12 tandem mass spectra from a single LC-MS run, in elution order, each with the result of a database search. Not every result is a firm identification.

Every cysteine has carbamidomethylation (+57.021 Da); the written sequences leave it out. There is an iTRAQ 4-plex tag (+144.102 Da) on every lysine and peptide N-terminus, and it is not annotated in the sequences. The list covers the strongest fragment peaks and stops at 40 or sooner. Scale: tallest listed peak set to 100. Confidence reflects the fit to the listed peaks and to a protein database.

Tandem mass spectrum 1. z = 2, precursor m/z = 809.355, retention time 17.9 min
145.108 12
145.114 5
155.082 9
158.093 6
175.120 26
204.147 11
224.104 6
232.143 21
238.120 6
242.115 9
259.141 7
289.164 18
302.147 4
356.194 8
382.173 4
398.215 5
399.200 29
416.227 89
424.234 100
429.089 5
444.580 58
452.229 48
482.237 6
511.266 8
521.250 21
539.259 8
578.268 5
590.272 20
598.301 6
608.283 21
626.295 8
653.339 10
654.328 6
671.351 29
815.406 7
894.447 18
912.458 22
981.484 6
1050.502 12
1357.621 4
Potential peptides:
  SGYSS[+79.9663]PGSPGTPGSR, probability 95%
Modified residues: phosphorylation on S5
Protein: Microtubule-associated protein tau (MAPT, P10636)
Residues: 512-526
Annotated peaks: intact tag at 145.108; internal-PG at 155.082; y1-NH3 at 158.093; y1 at 175.120; a1 at 204.147; internal-PGS-H2O at 224.104; b1 at 232.143; internal-PGS at 242.115; b2 at 289.164; y3-NH3 at 302.147; y4-H2O at 398.215; y4-NH3 at 399.200; y4 at 416.227; a3 at 424.234; b3 at 452.229; a4 at 511.266; b4-H2O at 521.250; b4 at 539.259; b5-H3PO4 at 608.283; y7-H2O at 653.339; y7-NH3 at 654.328; y7 at 671.351; y9 at 815.406; y10-H2O at 894.447; y10 at 912.458; y11-H3PO4 at 981.484

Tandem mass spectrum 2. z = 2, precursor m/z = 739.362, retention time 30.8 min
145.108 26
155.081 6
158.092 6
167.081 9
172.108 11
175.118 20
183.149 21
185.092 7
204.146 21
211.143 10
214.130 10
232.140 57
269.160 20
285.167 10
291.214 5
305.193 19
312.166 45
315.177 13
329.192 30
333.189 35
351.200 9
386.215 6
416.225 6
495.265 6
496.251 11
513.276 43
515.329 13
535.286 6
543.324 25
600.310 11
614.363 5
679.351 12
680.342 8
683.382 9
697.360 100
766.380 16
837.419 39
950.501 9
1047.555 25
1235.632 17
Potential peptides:
  STPLAS[+79.9663]PSPSPGR, probability 98%
Modified residues: phosphorylation on S6
Protein: Protein ELYS (AHCTF1, Q8WYP5)
Residues: 1209-1221
Annotated peaks: intact tag at 145.108; internal-PG at 155.081; y1-NH3 at 158.092; internal-PS-H2O at 167.081; y1 at 175.118; internal-PL-CO at 183.149; internal-PS at 185.092; a1 at 204.146; internal-PL at 211.143; y2-H2O at 214.130; b1 at 232.140; a2 at 305.193; y3-NH3 at 312.166; b2-H2O at 315.177; y3 at 329.192; b2 at 333.189; y4 at 416.225; y5-H2O at 495.265; y5-NH3 at 496.251; y5 at 513.276; a4 at 515.329; b4 at 543.324; y6 at 600.310; b5 at 614.363; y7-H2O at 679.351; y7-H2O isotope at 680.342; b6-H3PO4 at 683.382; y7 at 697.360; y8-H3PO4 at 766.380; y9-H3PO4 at 837.419; y10-H3PO4 at 950.501; y11-H3PO4 at 1047.555

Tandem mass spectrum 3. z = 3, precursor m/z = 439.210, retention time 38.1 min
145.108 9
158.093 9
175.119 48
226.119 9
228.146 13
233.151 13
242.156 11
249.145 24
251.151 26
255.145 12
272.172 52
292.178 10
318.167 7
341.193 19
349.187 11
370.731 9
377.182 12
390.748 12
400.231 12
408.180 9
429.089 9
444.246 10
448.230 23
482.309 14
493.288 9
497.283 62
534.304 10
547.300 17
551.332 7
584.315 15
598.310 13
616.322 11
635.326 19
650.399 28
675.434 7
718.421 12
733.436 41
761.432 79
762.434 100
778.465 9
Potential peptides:
  FSSVS[+79.9663]SPQPR, probability 40%
  FSS[+79.9663]VSSPQPR, probability 35%
  FS[+79.9663]SVSSPQPR, probability 20%
  FSSVSS[+79.9663]PQPR, probability 10%
Protein: NHS-like protein 3 (NHSL3, Q9P206)
Residues: 337-346
Annotated peaks for the first candidate: intact tag at 145.108; y1-NH3 at 158.093; y1 at 175.119; y4++ at 249.145; y2-NH3 at 255.145; y2 at 272.172; b1 at 292.178; y3 at 400.231; b3-H2O at 448.230; y4 at 497.283; b4-H2O at 547.300; y5 at 584.315

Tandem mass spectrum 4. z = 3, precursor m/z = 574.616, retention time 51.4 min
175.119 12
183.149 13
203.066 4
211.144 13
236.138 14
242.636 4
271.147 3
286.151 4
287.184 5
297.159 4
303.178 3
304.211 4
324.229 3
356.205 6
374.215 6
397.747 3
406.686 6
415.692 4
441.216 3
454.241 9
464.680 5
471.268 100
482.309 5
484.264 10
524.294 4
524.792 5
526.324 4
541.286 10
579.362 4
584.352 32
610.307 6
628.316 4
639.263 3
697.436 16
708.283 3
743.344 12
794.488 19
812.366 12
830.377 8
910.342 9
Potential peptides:
  AAS[+79.9663]QGSDSPLLPAQR, probability 99%
Modified residues: phosphorylation on S3
Protein: SH3 and PX domain-containing protein 2A (SH3PXD2A, Q5TCZ1)
Residues: 1036-1050
Annotated peaks: y1 at 175.119; internal-PL-CO at 183.149; internal-SD at 203.066; internal-PL at 211.144; y4++ at 236.138; y2-NH3 at 286.151; b2 at 287.184; internal-PAQ at 297.159; y2 at 303.178; internal-PLL at 324.229; b3-H3PO4 at 356.205; y3 at 374.215; y7++ at 397.747; y4-NH3 at 454.241; y4 at 471.268; b4-H3PO4 at 484.264; b5-H3PO4 at 541.286; y5 at 584.352; b6-H3PO4 at 628.316; b5 at 639.263; y6 at 697.436; b6-H2O at 708.283; b7-H3PO4 at 743.344; y7 at 794.488; b8-H3PO4 at 830.377; b8-H2O at 910.342

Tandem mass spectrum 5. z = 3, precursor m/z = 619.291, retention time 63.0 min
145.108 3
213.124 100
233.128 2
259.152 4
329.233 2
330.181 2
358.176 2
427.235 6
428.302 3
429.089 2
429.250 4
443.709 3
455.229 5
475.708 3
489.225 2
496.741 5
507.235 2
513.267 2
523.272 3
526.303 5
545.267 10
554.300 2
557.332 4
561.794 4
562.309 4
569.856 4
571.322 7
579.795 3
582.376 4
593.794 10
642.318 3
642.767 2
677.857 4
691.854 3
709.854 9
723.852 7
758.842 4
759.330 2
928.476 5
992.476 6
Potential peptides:
  NM[+15.9949]TPYRS[+79.9663]PPPYVPP, probability 60%
  NM[+15.9949]T[+79.9663]PYRSPPPYVPP, probability 40%
Protein: Dystroglycan 1 (DAG1, Q14118)
Residues: 882-895
Annotated peaks for the first candidate: intact tag at 145.108; y2 at 213.124; b1 at 259.152; internal-PPY at 358.176; internal-PPPY at 455.229; b3-H2O at 489.225; b7-H3PO4++ at 496.741; b3 at 507.235; internal-PPPYV at 554.300; b9-H3PO4++ at 593.794; b10-H3PO4++ at 642.318; b11-H3PO4++ at 723.852; b7-H3PO4 at 992.476

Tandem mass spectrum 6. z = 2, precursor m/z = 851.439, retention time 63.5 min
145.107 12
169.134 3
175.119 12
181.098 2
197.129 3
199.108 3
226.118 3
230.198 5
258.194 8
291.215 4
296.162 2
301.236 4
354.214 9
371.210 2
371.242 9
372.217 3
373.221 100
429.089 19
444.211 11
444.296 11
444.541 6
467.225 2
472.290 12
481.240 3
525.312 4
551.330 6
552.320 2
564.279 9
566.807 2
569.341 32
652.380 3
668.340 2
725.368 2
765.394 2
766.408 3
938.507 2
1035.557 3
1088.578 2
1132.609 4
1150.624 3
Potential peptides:
  IDVPPTANTPT[+79.9663]PVR, probability 80%
  IDVPPTANT[+79.9663]PTPVR, probability 20%
Protein: Arf-GAP with GTPase, ANK repeat and PH domain-containing protein 1 (AGAP1, Q9UPQ3)
Residues: 295-308
Annotated peaks for the first candidate: intact tag at 145.107; internal-VP-CO at 169.134; y1 at 175.119; internal-PT-H2O at 181.098; internal-VP at 197.129; internal-PT at 199.108; a1 at 230.198; b1 at 258.194; internal-PPT at 296.162; y3-NH3 at 354.214; y3 at 371.242; b2 at 373.221; a3 at 444.296; b3 at 472.290; internal-PPTAN at 481.240; b4-H2O at 551.330; y11-H3PO4++ at 566.807; b4 at 569.341; y6-H3PO4 at 652.380; y9-H3PO4 at 938.507; b9-H2O at 1035.557; b10-H2O at 1132.609; b10 at 1150.624

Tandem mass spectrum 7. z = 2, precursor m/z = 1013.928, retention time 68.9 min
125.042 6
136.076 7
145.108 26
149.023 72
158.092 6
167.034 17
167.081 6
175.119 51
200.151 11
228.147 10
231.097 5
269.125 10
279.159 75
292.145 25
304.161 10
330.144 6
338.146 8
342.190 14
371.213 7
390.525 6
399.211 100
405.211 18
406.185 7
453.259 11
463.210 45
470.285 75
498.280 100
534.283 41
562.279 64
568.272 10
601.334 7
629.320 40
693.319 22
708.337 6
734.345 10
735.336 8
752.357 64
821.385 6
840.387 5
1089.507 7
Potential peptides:
  M[+15.9949]NGVMFPGNS[+79.9663]PSYTER, probability 98%
Modified residues: oxidation on M1 and phosphorylation on S10
Protein: Serine/threonine-protein phosphatase 4 regulatory subunit 2 (PPP4R2, Q9NY27)
Residues: 150-165
Annotated peaks: imm(Y) at 136.076; intact tag at 145.108; y1-NH3 at 158.092; y1 at 175.119; internal-PGN at 269.125; b1 at 292.145; y2 at 304.161; b2-CH4SO at 342.190; b3-CH4SO at 399.211; y3 at 405.211; b2 at 406.185; b3 at 463.210; b4-CH4SO at 498.280; a4 at 534.283; b4 at 562.279; y4 at 568.272; b5-CH4SO at 629.320; b5 at 693.319; y6-H2O at 734.345; y6-NH3 at 735.336; y6 at 752.357; y7-H3PO4 at 821.385; b6 at 840.387

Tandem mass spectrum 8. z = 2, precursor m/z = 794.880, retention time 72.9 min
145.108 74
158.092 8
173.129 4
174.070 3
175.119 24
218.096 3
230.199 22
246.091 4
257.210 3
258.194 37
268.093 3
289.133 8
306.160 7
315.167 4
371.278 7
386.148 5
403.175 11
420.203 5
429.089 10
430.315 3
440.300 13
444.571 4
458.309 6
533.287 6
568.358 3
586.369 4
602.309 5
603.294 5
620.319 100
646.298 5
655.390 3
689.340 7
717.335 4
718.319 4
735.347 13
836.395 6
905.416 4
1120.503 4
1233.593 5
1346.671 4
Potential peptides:
  ILSQS[+79.9663]TDSLNMR, probability 95%
Modified residues: phosphorylation on S5
Protein: Rho guanine nucleotide exchange factor 2 (ARHGEF2, Q92974)
Residues: 170-181
Annotated peaks: intact tag at 145.108; y1-NH3 at 158.092; y1 at 175.119; internal-NM-CO at 218.096; a1 at 230.199; internal-NM at 246.091; b1 at 258.194; y2-NH3 at 289.133; y2 at 306.160; internal-SLN at 315.167; b2 at 371.278; y3-NH3 at 403.175; y3 at 420.203; a3 at 430.315; b3-H2O at 440.300; b3 at 458.309; y4 at 533.287; b4-H2O at 568.358; b4 at 586.369; y5-H2O at 602.309; y5-NH3 at 603.294; y5 at 620.319; b5-H3PO4 at 655.390; y6-H2O at 717.335; y6-NH3 at 718.319; y6 at 735.347; y7 at 836.395; y8-H3PO4 at 905.416; y10-H3PO4 at 1120.503; y11-H3PO4 at 1233.593

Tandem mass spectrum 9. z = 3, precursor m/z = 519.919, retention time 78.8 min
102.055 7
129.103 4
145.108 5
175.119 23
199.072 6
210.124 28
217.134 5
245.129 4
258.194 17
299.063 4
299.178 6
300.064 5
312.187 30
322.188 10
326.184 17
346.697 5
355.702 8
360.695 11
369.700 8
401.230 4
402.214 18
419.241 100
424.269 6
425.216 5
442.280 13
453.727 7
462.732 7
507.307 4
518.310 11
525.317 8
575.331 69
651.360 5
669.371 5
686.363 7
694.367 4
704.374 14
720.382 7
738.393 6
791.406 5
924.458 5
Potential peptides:
  LPSTS[+79.9663]GSEGVPFR, probability 45%
  LPST[+79.9663]SGSEGVPFR, probability 35%
  LPS[+79.9663]TSGSEGVPFR, probability 10%
Protein: Ephrin type-A receptor 2 (EPHA2, P29317)
Residues: 895-907
Annotated peaks for the first candidate: imm(E) at 102.055; intact tag at 145.108; y1 at 175.119; y3++ at 210.124; internal-PF-CO at 217.134; internal-PF at 245.129; b1 at 258.194; y2 at 322.188; y3-H2O at 401.230; y3-NH3 at 402.214; y3 at 419.241; b3-H2O at 424.269; b3 at 442.280; y4 at 518.310; b4-H2O at 525.317; y5 at 575.331; b6-H3PO4 at 669.371; y6-H2O at 686.363; y6 at 704.374; y7 at 791.406

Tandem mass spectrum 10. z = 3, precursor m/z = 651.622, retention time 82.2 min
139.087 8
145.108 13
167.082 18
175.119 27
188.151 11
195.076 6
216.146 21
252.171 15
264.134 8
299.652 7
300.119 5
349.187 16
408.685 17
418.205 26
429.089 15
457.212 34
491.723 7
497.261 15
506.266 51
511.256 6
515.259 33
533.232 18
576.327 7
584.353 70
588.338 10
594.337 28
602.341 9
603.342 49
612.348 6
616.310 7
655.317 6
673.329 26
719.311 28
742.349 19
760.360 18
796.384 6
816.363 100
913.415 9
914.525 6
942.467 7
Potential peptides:
  APSDTGSLS[+79.9663]PPWDQDR, probability 99%
Modified residues: phosphorylation on S9
Protein: Melanoma inhibitory activity protein 2 (MIA2, Q96PC5)
Residues: 1196-1211
Annotated peaks: intact tag at 145.108; y1 at 175.119; a1 at 188.151; b1 at 216.146; internal-PSD at 300.119; y6++ at 408.685; y3 at 418.205; y7++ at 457.212; y8-H3PO4++ at 491.723; b4 at 515.259; y4 at 533.232; b5 at 616.310; b6-H2O at 655.317; b6 at 673.329; y5 at 719.311; b7-H2O at 742.349; b7 at 760.360; y6 at 816.363; y7 at 913.415; b9-H3PO4 at 942.467

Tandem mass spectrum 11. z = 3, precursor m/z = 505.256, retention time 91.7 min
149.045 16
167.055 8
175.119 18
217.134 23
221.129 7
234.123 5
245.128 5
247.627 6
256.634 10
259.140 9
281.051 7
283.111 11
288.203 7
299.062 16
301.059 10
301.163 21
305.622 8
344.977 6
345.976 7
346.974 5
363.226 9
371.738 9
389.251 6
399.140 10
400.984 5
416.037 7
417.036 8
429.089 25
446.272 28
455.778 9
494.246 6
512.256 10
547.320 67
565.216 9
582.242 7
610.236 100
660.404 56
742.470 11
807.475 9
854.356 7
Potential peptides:
  SS[+79.9663]PNPFITGLTR, probability 85%
  S[+79.9663]SPNPFITGLTR, probability 10%
Modified residues: phosphorylation on S2
Protein: Synaptojanin-1 (SYNJ1, O43426)
Residues: 1391-1402
Annotated peaks for the first candidate: y1 at 175.119; internal-PF-CO at 217.134; internal-PF at 245.128; y2-NH3 at 259.140; b2-H3PO4 at 301.163; y3 at 389.251; b2 at 399.140; y4 at 446.272; b4-H3PO4 at 512.256; y5 at 547.320; a4 at 582.242; b4 at 610.236; y6 at 660.404; y7 at 807.475; b6 at 854.356

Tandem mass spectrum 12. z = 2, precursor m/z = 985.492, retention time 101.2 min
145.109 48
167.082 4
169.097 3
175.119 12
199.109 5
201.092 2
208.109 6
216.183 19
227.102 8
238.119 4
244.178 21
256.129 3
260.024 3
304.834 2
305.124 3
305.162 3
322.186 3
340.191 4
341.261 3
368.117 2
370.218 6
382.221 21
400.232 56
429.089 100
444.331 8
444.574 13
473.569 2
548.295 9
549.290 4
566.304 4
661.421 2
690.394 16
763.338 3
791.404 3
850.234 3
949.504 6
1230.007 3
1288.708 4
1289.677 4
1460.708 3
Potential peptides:
  VSS[+79.9663]PSPELGTTPASIFR, probability 55%
  VSSPS[+79.9663]PELGTTPASIFR, probability 25%
  VS[+79.9663]SPSPELGTTPASIFR, probability 5%
Protein: GAS2-like protein 1 (GAS2L1, Q99501)
Residues: 488-504
Annotated peaks for the first candidate: intact tag at 145.109; y1 at 175.119; a1 at 216.183; internal-PAS-H2O at 238.119; b1 at 244.178; internal-PAS at 256.129; y2-NH3 at 305.162; y2 at 322.186; internal-PEL at 340.191; b3-H3PO4 at 400.232; y6 at 690.394; y9 at 949.504; y12 at 1288.708

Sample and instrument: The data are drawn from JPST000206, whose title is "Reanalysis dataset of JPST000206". Sampled organism(s): Homo sapiens. IMAC phosphopeptide enrichment, iTRAQ labelling (metastatic 116/117, parent 114/115), SCX fractionation, reversed-phase LC-MS/MS on LTQ Orbitrap Velos with HCD or CID fragmentation. Proteins were subjected to digestion with trypsin. Instrument for these spectra: LTQ Orbitrap Velos.